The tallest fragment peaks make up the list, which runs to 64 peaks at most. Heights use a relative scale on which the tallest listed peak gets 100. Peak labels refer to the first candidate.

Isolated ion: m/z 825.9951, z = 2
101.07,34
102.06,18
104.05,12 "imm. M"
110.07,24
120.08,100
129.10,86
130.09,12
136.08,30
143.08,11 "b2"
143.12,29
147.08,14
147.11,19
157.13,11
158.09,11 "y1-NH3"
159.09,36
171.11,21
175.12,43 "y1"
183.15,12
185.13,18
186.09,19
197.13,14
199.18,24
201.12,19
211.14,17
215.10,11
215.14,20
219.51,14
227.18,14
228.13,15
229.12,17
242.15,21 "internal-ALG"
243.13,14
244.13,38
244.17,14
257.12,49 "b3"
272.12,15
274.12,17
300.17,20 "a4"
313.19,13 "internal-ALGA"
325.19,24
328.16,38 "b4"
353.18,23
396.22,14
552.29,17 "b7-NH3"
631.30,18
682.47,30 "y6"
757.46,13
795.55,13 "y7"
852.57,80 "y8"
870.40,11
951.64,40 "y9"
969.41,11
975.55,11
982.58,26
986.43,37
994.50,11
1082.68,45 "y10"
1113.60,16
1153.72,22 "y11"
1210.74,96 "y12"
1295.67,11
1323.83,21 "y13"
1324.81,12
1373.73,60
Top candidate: AANALGAMVGLPALLLR, 0.99
Modifications: none
Theoretical neutral mass: 1649.9651 Da
Error: +6.4 ppm
Backbone bonds with an ion: 11 of 16
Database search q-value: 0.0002
Neutral mass: 1649.976 Da
Order not fixed by the main ion series: P12-L16

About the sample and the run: Proteolysis: trypsin. MS used: Q Exactive.